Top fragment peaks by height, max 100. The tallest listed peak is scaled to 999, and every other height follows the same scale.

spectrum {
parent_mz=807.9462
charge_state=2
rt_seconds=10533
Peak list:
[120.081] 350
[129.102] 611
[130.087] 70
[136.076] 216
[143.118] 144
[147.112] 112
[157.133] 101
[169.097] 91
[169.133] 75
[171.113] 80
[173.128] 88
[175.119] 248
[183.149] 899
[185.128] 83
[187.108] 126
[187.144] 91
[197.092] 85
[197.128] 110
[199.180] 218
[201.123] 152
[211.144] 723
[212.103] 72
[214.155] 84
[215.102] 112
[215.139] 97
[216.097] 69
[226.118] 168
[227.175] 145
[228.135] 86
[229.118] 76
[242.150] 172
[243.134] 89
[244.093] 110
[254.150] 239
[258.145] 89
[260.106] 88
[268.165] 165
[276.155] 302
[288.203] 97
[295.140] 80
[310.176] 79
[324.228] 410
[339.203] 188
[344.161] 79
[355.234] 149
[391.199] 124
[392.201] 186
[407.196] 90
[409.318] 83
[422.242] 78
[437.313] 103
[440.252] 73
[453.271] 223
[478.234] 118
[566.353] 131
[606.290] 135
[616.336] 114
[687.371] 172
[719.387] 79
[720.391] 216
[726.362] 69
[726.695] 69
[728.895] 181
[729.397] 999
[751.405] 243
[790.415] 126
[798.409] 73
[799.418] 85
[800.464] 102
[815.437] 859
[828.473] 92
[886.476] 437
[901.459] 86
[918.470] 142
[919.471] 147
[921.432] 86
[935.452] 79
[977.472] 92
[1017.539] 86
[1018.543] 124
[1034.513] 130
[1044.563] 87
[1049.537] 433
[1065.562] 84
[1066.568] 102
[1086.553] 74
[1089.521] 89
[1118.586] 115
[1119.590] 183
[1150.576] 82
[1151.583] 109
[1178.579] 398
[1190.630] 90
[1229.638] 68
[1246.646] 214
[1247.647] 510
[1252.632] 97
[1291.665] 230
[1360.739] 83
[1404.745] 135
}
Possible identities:
1) IPLLEYAPITQNSR - near certain, 99%
Molecular formula: C73H119N19O22
Monoisotopic mass: 1613.8777 Da
Precursor error: +0.1 ppm
Matched intensity: 36%
Bonds covered: 8 of 13
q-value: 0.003
Measured neutral mass: 1613.878 Da
Peak labels:
175.119: y1
815.437: y7
886.476: y8
1049.537: y9
1178.579: y10
1291.665: y11
1404.745: y12
751.405: y13(2+)
211.144: b2
324.228: b3
437.313: b4
566.353: b5
798.409: y7-NH3
183.149: a2
409.318: a4
440.252: internal-PITQ
453.271: internal-PLLE
616.336: internal-PLLEY
687.371: internal-PLLEYA
136.076: immonium Y

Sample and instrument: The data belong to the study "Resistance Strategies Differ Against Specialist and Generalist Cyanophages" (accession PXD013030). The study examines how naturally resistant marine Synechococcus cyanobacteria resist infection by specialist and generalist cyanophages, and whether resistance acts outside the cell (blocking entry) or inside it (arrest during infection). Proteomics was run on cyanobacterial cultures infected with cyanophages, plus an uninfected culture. The sample: organism: Synechococcus; treatment: cyanophage infection. Protein cleavage by trypsin. Acquisition details: instrument Q Exactive, fragmentation HCD.